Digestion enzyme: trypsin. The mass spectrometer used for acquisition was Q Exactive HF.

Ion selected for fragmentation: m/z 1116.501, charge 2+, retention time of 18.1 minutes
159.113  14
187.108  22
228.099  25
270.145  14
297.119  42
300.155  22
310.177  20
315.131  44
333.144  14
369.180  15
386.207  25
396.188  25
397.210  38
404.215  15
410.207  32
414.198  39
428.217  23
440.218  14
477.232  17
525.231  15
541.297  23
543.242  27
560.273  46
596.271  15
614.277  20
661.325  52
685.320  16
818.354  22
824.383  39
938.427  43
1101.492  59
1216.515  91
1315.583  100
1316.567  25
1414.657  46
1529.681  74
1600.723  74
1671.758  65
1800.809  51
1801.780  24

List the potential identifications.
SGTSVEAADVVDYNYTYSYK, high; or SGSTVEAADVVDYNYTYSYK, very low
More than one peptide fits the precursor and some of the fragments.

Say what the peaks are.
* 159.11 = int. SV-CO
* 187.11 = int. SV
* 228.10 = b3-H2O
* 300.16 = int. VEA
* 310.18 = y2
* 315.13 = b4-H2O
* 333.14 = b4
* 397.21 = y3
* 414.20 = b5-H2O
* 543.24 = b6-H2O
* 560.27 = y4
* 614.28 = b7-H2O
* 661.33 = y5
* 685.32 = b8-H2O
* 818.35 = b9
* 824.38 = y6
* 938.43 = y7
* 1101.49 = y8
* 1216.52 = y9
* 1315.58 = y10
* 1414.66 = y11
* 1529.68 = y12
* 1600.72 = y13
* 1671.76 = y14
* 1800.81 = y15

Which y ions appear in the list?
y2, y3, y4, y5, y6, y7, y8, y9, y10, y11, y12, y13, y14 and y15.

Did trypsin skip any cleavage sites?
No.